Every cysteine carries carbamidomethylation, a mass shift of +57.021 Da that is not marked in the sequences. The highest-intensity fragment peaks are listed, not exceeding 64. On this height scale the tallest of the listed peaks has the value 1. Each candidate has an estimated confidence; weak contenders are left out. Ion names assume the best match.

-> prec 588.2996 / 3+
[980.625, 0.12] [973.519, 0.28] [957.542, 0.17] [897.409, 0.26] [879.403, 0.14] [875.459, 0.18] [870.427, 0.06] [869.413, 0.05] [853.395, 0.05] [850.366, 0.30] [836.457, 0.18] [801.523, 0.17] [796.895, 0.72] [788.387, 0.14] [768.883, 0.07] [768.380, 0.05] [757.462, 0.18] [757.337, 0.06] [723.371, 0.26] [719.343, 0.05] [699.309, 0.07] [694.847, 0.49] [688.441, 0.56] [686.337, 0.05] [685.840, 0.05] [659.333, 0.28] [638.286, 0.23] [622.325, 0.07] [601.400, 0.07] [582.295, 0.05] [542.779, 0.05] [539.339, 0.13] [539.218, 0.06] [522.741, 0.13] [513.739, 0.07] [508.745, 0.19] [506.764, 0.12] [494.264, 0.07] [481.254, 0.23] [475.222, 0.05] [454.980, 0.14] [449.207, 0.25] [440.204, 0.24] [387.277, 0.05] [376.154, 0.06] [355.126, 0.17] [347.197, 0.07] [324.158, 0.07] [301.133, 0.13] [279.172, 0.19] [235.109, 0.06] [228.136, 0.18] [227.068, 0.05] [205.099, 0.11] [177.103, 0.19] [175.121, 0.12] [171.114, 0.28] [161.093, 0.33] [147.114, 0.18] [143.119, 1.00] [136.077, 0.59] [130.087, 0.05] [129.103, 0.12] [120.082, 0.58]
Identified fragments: imm(F) at 120.082; y1-H2O at 129.103; y1-NH3 at 130.087; a2 at 143.119; y1 at 147.114; b2 at 171.114; int GF-CO at 177.103; int GF at 205.099; b3 at 228.136; y3 at 347.197; y4 at 494.264; y9-NH3++ at 542.779; p-H2O+++ at 582.295; y5 at 622.325; y11++ at 659.333; y12-H2O++ at 685.840; y12-NH3++ at 686.337; y12++ at 694.847; y6 at 723.371; y13++ at 768.380; y13++ isotope at 768.883; y14-NH3++ at 788.387; y14++ at 796.895; y7 at 836.457; y8 at 973.519
Proposed peptide: GLGFASEQHLTQFAEK
Chance of being right: 0.99
Elemental formula: C79H119N21O25; Mass error: +4.7 ppm; Share of listed intensity explained: 48%; From protein: Homer protein homolog 3 (HOMER3, Q9NSC5); Organism: Homo sapiens; Neutral mass: 1761.877 Da

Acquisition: Biological source: Homo sapiens. Fragment ions were generated by HCD.